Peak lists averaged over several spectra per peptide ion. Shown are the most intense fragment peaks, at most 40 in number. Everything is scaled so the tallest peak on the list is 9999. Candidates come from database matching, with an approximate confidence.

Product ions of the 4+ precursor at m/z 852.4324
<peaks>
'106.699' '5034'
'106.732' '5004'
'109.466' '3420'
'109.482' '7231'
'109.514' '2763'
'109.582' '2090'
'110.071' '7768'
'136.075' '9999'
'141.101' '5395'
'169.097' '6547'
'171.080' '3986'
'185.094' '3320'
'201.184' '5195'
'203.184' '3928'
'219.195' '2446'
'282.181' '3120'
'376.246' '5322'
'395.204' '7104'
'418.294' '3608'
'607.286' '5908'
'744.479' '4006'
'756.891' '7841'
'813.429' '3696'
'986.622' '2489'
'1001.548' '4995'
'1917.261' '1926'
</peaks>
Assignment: [+304.2054]-ALIAALEHNC[+57.0215]DLVNMSYGEPALLPDYGR
Certainty: 90%
Mods: an iTRAQ 8-plex tag on the N-terminus and carbamidomethylation on C10 | Chemical formula: C143[13C]7H236N39[15N]O46S2 | Share of listed intensity explained: 60% | Bonds covered: 8 of 27 | Order taken from the database: L2-A5, L6-E7, H8-D11, V13-E19, P20-L23, P24-D25, Y26-R28
Interpreted peaks:
110.07 → immonium H
136.08 → immonium Y
141.10 → internal-PA-CO
169.10 → internal-PA
282.18 → internal-PAL
376.25 → b1
395.20 → y3
607.29 → y5
744.48 → b5
756.89 → b11^2
813.43 → b12^2
986.62 → b7
1001.55 → y9

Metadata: Organism(s): Arabidopsis thaliana. Acquired with HCD fragmentation.